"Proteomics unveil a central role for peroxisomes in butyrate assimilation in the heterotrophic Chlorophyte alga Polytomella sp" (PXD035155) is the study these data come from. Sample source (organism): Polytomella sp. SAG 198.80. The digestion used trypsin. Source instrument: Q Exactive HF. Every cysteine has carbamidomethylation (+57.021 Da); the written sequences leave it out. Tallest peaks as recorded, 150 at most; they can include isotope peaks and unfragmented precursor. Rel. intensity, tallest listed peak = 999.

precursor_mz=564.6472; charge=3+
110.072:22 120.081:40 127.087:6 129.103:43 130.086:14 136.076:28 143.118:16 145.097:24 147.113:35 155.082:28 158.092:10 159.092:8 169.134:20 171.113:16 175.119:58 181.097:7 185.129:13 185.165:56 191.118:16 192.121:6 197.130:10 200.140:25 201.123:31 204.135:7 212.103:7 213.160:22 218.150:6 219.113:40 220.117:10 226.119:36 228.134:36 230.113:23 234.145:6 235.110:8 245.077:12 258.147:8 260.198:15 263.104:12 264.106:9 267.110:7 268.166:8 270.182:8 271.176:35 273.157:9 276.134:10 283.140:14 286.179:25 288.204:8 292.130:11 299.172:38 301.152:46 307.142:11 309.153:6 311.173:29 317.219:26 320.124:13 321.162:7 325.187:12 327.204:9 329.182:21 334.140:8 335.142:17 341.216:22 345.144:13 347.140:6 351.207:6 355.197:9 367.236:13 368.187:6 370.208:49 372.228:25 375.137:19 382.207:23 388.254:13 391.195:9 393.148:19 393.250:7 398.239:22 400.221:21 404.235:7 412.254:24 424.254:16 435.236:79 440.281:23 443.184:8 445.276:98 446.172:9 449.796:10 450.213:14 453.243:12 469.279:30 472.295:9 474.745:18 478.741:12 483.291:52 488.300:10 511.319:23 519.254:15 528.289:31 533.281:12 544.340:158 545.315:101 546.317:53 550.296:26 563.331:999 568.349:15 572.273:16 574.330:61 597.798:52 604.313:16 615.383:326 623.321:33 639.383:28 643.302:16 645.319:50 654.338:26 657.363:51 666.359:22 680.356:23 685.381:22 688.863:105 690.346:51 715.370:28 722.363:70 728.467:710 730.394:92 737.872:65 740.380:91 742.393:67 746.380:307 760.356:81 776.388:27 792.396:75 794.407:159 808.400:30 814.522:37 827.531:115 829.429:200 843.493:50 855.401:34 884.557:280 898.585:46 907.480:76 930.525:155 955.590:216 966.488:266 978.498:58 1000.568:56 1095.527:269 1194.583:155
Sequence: VITALVEHSGHIPYR (0.99)
PTMs: none; Bond coverage: 10 of 14; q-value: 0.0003
Labelled peaks: 110.072 immonium H | 136.076 immonium Y | 158.092 y1-NH3 | 175.119 y1 | 185.165 a2 | 213.160 b2 | 367.236 b4-H2O | 435.236 y3 | 474.745 y8-H2O^2+ | 597.798 y10^2+ | 654.338 y11^2+ | 685.381 y5 | 740.380 y13^2+ | 742.393 y6 | 829.429 y7 | 966.488 y8 | 1095.527 y9 | 1194.583 y10